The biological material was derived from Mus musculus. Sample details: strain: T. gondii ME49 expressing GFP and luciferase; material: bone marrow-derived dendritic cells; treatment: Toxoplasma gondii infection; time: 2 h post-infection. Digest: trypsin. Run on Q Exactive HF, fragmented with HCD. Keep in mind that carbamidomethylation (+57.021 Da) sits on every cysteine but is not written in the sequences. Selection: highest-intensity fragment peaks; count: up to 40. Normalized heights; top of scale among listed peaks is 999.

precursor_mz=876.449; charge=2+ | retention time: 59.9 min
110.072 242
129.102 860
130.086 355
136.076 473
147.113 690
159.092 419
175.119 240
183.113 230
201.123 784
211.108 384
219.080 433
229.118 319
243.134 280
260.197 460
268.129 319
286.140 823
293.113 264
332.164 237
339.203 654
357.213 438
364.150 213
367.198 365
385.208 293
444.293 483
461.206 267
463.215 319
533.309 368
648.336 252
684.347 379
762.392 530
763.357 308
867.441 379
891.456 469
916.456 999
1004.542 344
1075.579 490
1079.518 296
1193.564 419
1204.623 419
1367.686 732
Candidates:
1. EVGVYEALKDDSWLK (confidence 99%)
Theoretical neutral mass: 1750.8778 Da
Share of listed intensity explained: 70%
Cleavages seen: 12 of 14
Protein match: Malate dehydrogenase, cytoplasmic (Mdh1, P14152)
Protein positions: 206-220
Measured neutral mass: 1750.883 Da
Order taken from the database: E1-V2, S12-W13
Fragment annotation:
129.10  y1-H2O
130.09  y1-NH3
136.08  Imm-Y
147.11  y1
159.09  Imm-W
201.12  a2
211.11  b2-H2O
229.12  b2
260.20  y2
268.13  b3-H2O
286.14  b3
293.11  int(YE)
357.21  a4
364.15  int(YEA)
367.20  b4-H2O
385.21  b4
533.31  y4
648.34  y5
684.35  y11^2
762.39  y13^2
763.36  y6
867.44  p-H2O^2
891.46  y7
1004.54  y8
1075.58  y9
1204.62  y10
1367.69  y11